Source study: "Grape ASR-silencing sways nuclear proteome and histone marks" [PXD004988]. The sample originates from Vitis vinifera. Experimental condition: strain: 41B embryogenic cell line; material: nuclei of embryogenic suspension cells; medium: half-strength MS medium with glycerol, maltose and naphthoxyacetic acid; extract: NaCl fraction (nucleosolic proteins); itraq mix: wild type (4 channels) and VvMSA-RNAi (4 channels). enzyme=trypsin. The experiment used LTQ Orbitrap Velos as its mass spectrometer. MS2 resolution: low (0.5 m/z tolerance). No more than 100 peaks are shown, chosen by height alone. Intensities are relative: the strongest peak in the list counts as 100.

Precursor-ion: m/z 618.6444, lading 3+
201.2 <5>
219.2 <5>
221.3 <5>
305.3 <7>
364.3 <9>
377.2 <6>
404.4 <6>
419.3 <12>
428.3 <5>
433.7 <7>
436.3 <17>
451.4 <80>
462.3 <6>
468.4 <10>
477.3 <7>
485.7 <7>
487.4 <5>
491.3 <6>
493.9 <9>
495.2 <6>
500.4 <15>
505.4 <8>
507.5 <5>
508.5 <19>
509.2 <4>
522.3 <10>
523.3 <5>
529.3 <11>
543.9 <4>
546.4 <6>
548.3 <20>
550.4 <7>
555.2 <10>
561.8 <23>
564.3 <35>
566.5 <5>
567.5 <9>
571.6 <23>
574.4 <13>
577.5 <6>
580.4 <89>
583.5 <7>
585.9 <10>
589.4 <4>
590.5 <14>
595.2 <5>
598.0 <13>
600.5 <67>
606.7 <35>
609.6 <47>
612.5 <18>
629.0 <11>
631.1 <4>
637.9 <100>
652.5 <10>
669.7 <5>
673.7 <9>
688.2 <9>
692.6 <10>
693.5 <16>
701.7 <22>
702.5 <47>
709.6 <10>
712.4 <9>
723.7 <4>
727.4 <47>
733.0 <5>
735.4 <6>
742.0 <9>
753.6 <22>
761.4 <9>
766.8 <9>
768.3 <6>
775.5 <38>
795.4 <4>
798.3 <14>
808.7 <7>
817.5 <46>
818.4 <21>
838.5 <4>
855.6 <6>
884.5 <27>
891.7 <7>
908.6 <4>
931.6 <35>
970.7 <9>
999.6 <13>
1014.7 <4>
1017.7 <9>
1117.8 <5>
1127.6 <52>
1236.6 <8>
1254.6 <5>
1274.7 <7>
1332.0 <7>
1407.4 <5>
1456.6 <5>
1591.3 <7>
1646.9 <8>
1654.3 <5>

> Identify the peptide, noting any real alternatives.
1) [iTRAQ8plex]-MSETMDQFEK[iTRAQ8plex] 0.99

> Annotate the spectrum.
637.9  b8++
580.4  y2
451.4  y1
1127.6  b7
702.5  b9++
727.4  y3
564.3  b7++
884.5  b5
753.6  b4
436.3  b1
693.5  b9-H2O++
500.4  b6++
999.6  b6
629.0  b8-H2O++
555.2  b7-H2O++
652.5  b3
364.3  y3++
505.4  b2-H2O
1274.7  b8
433.7  b5-H2O++
855.6  y4
491.3  b6-H2O++
735.4  b4-H2O
523.3  b2
428.3  y4++
838.5  y4-NH3